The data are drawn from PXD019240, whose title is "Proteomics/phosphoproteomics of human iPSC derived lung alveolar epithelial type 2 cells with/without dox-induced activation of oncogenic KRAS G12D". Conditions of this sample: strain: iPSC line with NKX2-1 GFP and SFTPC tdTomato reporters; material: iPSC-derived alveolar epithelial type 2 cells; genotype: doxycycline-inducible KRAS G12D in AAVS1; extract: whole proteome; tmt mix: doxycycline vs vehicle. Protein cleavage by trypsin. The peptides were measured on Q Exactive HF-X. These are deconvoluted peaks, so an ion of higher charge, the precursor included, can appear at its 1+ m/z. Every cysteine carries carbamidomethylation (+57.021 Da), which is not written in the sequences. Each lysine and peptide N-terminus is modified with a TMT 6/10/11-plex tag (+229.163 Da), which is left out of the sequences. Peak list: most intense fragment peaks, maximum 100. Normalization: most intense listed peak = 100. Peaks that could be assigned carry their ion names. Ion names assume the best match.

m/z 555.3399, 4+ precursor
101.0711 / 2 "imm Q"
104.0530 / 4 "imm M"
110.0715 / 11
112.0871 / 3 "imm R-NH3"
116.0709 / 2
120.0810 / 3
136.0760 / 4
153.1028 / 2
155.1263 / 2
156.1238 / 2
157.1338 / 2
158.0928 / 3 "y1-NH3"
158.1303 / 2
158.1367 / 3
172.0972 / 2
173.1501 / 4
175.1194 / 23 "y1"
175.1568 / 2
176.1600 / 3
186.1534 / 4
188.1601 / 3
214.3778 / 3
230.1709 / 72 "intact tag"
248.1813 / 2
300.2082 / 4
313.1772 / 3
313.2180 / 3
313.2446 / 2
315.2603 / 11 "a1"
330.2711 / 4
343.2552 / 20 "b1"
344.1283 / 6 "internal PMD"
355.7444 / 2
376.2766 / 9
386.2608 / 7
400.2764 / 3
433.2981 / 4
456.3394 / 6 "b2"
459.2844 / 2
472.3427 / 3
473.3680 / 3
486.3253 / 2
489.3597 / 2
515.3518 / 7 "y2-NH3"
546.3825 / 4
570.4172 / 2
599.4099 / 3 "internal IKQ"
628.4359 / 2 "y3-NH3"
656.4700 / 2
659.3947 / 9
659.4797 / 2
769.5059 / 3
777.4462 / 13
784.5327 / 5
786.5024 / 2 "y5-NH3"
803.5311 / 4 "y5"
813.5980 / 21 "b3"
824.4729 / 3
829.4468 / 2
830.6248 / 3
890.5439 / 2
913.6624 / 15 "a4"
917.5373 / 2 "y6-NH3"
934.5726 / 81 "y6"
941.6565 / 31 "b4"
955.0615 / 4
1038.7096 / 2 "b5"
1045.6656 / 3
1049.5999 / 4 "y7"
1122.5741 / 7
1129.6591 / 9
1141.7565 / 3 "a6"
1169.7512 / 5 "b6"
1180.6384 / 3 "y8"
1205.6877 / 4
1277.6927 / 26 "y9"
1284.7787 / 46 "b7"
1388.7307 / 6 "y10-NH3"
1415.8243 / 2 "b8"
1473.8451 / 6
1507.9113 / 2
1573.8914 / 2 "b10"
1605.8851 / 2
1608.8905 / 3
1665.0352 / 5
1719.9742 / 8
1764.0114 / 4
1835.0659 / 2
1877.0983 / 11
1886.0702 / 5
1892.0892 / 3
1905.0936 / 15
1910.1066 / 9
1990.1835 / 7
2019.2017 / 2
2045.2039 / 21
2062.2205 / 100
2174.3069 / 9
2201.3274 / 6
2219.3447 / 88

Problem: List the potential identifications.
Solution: IIKQPMDMGTIKR
Chance of being right: 99%